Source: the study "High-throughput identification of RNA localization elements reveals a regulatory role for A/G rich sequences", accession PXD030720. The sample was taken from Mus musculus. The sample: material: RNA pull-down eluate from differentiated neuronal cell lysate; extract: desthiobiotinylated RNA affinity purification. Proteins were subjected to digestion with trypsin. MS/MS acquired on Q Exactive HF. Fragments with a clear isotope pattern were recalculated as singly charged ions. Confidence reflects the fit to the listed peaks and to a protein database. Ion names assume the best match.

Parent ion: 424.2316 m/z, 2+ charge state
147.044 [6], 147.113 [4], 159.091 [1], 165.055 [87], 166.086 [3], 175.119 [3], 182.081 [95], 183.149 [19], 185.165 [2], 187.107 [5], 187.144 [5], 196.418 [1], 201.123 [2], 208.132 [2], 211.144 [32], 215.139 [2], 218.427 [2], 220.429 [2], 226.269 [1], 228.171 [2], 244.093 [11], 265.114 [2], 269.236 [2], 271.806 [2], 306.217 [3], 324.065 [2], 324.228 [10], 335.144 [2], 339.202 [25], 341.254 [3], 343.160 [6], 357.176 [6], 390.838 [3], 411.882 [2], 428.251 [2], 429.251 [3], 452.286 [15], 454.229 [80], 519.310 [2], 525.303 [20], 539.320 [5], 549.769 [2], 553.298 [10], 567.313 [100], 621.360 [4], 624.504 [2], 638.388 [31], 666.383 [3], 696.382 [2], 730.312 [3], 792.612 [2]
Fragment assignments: 567.313 (b5+) | 182.081 (y1+) | 454.229 (internal PLQD) | 211.144 (b2+) | 638.388 (a6+) | 339.202 (internal PLQ) | 183.149 (a2+) | 452.286 (b4+) | 244.093 (internal QD) | 553.298 (internal PLQDV) | 324.228 (b3+) | 357.176 (internal LQD) | 343.160 (internal QDV) | 539.320 (a5+) | 666.383 (b6+) | 306.217 (b3-H2O+)
Top candidate: LPLQDVY
How sure: 0.90
Alternatives: nothing close
PTMs: none; Explained intensity: 70%; Bonds covered: 5 of 6; Order not shown by the fragments: L1-P2